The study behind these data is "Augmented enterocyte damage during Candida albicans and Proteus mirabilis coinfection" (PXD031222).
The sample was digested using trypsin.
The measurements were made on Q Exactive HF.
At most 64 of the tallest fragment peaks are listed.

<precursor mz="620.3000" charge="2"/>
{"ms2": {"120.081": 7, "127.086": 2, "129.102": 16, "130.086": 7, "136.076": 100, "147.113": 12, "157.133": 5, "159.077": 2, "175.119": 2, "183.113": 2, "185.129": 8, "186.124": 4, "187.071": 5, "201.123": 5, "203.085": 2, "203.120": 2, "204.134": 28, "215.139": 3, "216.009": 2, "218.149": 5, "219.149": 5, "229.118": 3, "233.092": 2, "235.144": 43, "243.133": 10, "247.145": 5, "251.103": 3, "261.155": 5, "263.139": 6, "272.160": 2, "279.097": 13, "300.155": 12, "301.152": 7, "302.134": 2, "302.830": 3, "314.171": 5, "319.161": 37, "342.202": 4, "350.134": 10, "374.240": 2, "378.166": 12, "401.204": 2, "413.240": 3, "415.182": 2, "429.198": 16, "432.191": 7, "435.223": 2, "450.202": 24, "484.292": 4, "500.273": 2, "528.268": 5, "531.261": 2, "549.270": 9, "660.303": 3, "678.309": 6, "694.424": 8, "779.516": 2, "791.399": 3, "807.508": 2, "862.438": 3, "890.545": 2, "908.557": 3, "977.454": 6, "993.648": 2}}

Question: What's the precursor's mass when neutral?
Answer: Subtract 1.00728 from the m/z and multiply the result by 2: 1238.585 Da.

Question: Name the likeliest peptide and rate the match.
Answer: VYDALEVMN[Deamidated]GK, firm, 99%

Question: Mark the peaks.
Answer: immonium Y (136.076), a2 (235.144), y3 (319.161), y2 (204.134), y4 (450.202), y1-H2O (129.102), int. DALE (429.198), int. YD (279.097), y1 (147.113), b3 (378.166), int. DAL (300.155), int. LE (243.133), int. YDA (350.134), y5 (549.270), int. AL (185.129), y4-H2O (432.191), y1-NH3 (130.086), y3-H2O (301.152), b2 (263.139), y6 (678.309), y9 (977.454), int. DA (187.071), int. ALE (314.171), int. AL-CO (157.133), int. EV-CO (201.123), int. LEV (342.202), y2-H2O (186.124), int. LE-CO (215.139), y6-H2O (660.303), y7 (791.399), int. EV (229.118), y8 (862.438), int. ALEV (413.240), int. YD-CO (251.103), y3-NH3 (302.134), int. DA-CO (159.077)

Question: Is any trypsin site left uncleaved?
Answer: None present.